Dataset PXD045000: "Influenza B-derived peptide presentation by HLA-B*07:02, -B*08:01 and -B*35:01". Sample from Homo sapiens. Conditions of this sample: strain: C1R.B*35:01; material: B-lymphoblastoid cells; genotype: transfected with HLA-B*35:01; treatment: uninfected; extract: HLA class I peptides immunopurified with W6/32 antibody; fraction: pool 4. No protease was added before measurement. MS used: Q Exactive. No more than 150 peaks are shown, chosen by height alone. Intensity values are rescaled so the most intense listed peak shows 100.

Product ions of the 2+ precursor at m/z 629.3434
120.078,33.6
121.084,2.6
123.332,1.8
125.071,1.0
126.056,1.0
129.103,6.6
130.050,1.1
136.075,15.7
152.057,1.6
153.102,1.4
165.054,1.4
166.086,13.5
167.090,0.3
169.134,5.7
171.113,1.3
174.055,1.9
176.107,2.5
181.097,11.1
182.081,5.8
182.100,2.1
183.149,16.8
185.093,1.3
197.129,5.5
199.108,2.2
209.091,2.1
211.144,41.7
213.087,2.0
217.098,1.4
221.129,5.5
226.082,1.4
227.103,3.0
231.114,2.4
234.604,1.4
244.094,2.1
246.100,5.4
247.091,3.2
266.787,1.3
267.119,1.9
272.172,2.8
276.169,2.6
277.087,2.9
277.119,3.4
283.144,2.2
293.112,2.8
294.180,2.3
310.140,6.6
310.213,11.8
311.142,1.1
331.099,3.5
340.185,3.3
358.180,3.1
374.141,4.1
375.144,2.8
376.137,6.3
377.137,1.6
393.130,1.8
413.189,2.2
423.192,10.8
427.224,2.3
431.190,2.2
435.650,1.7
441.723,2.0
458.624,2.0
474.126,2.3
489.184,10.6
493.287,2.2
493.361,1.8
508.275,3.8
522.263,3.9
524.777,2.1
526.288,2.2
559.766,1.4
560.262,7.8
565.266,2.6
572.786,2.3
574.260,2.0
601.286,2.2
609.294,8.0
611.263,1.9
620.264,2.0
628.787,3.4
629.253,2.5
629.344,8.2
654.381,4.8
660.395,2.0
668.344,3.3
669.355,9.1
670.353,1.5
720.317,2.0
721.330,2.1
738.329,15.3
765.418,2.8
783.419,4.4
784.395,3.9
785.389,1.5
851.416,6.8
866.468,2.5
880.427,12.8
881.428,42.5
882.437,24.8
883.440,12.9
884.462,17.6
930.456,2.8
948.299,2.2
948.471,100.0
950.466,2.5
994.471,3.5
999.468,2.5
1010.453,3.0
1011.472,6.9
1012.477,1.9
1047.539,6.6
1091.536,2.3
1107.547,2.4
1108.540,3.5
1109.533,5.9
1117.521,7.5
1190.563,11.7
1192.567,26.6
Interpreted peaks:
ion	m/z
y3+ +KEM[+15.9949]	423.192
y4+ +V	522.263
y5+ +S	609.294
y6+ +E	738.329
y7+ +L	851.416
y8+ +P	948.471
y9+ +V	1047.539
b2+ +LP	211.144
b3+ +V	310.213
y2-H2O+	277.087
y6-H2O+	720.317
y8-H2O+	930.456
a2+	183.149
precursor++	629.344
internal PVP	294.180
internal PLE	340.185
internal PLESV	526.288
internal PLESVK	654.381
Best hit: LPVPLESVKEM[+15.9949]
P(correct): 99%
Lower-ranked matches: -
Modifications: oxidation on M11; Elemental formula: C56H96N12O18S; Precursor mass error: +2.9 ppm; Intensity explained: 34%; Bonds covered: 7 of 10; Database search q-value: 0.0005; Neutral mass: 1256.672 Da